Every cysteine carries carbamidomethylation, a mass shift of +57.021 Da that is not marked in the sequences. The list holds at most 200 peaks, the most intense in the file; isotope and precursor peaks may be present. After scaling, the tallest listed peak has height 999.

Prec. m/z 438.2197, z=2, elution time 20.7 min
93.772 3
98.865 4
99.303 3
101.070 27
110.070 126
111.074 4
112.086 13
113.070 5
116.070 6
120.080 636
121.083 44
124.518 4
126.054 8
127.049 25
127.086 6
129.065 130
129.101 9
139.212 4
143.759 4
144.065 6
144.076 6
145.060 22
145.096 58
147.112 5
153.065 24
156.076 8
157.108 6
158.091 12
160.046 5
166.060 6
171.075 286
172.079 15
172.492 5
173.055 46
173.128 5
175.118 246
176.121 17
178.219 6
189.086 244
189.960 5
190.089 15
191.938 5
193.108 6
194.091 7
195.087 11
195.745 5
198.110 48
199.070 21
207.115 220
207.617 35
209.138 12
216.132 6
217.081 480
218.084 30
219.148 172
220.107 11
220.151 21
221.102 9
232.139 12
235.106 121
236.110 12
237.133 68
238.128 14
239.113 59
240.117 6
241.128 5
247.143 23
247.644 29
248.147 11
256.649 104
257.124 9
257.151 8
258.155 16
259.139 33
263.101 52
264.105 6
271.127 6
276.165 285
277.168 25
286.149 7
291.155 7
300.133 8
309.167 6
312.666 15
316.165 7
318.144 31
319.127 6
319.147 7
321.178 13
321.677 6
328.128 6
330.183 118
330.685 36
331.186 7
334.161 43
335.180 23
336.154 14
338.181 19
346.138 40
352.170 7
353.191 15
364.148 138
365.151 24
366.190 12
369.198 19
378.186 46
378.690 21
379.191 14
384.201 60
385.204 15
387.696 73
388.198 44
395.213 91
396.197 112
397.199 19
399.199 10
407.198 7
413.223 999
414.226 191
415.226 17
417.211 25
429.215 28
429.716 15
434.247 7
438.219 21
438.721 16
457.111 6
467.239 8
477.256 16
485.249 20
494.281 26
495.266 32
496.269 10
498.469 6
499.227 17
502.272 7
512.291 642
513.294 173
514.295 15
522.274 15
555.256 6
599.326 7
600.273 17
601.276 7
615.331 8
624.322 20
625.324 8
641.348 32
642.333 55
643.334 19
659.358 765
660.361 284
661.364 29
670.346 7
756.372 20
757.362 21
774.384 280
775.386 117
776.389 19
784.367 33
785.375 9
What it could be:
- TDFVHTR [firm]
Modified residues: none
Mass error: -5.6 ppm
Share of listed intensity explained: 82%
Bond coverage: 6 of 6
What each peak is:
175.118: y1 +R
276.165: y2 +T
413.223: y3 +H
512.291: y4 +V
256.649: y4^2+
659.358: y5 +F
330.183: y5^2+
774.384: y6 +D
387.696: y6^2+
217.081: b2 +TD
364.148: b3 +F
600.273: b5 +VH
157.108: y1-H2O
158.091: y1-NH3
258.155: y2-H2O
259.139: y2-NH3
395.213: y3-H2O
396.197: y3-NH3
494.281: y4-H2O
495.266: y4-NH3
247.644: y4-H2O^2+
641.348: y5-H2O
642.333: y5-NH3
321.178: y5-H2O^2+
756.372: y6-H2O
757.362: y6-NH3
199.070: b2-H2O
346.138: b3-H2O
189.086: a2
336.154: a3
429.215: precursor-H2O^2+
438.219: precursor^2+
209.138: int(VH-CO)
219.148: int(FV-CO)
221.102: int(HT-H2O)
235.106: int(DF-CO)
237.133: int(VH)
239.113: int(HT)
247.143: int(FV)
263.101: int(DF)
338.181: int(VHT)
384.201: int(FVH)
485.249: int(FVHT)
499.227: int(DFVH)
110.070: imm H
112.086: imm R-NH3
120.080: imm F
111.074: imm H iso1
121.083: imm F iso1
176.121: y1 iso1
190.089: a2 iso1
218.084: b2 iso1
220.151: int(FV-CO) iso1
236.110: int(DF-CO) iso1
240.117: int(HT) iso1
248.147: y4-H2O^2+ iso1
257.151: y4^2+ iso1
264.105: int(DF) iso1
277.168: y2 iso1
321.677: y5-H2O^2+ iso1
330.685: y5^2+ iso1
331.186: y5^2+ iso2
365.151: b3 iso1
385.204: int(FVH) iso1
388.198: y6^2+ iso1
397.199: y3-NH3 iso1
414.226: y3 iso1
415.226: y3 iso2
429.716: precursor-H2O^2+ iso1
438.721: precursor^2+ iso1
496.269: y4-NH3 iso1
513.294: y4 iso1
514.295: y4 iso2
601.276: b5 iso1
643.334: y5-NH3 iso1
660.361: y5 iso1
661.364: y5 iso2
775.386: y6 iso1
776.389: y6 iso2

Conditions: Sample: Flavobacterium johnsoniae UW101. Experimental condition: strain: UW101; material: soluble fraction; extract: SDS-PAGE gel bands, trypsin digest. The protein sample was treated with trypsin for digestion. Mass spectrometer: Orbitrap Fusion Lumos.